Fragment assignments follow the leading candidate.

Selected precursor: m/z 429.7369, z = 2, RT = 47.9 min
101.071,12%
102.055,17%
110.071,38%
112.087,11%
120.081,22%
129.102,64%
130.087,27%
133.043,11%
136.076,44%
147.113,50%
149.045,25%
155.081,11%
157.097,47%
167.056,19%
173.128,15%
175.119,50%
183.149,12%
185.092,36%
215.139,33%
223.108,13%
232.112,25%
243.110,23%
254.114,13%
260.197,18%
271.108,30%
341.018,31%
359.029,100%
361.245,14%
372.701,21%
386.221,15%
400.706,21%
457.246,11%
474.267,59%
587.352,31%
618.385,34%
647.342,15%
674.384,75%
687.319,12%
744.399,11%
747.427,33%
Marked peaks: {"175.12": "y1 +R", "474.27": "y4 +GIE", "587.35": "y5 +I", "674.38": "y6 +S", "386.22": "y7++ +P", "185.09": "b2 +SP", "254.11": "b3-H2O", "157.10": "a2", "102.06": "immonium E", "112.09": "immonium R-NH3"}
Proposed sequence: SPSIGIER
ID confidence: 99%
Mods: none | Error: -1.7 ppm | Bonds covered: 5 of 7 | Protein match: Uncharacterized protein (101740936, A0A8R2AVS8) | Location: 247-254 | Taxon: Bombyx mori

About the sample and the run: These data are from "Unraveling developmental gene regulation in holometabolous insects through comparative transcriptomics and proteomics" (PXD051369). The specimen is from Bombyx mori. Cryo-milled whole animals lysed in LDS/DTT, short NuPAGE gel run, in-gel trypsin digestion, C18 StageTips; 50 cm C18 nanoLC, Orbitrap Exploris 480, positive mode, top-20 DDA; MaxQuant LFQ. The sample: material: whole animal; time: egg, freshly laid (white); stage: egg. Cleavage enzyme: trypsin. Data were collected with HCD fragmentation on Orbitrap Exploris 480.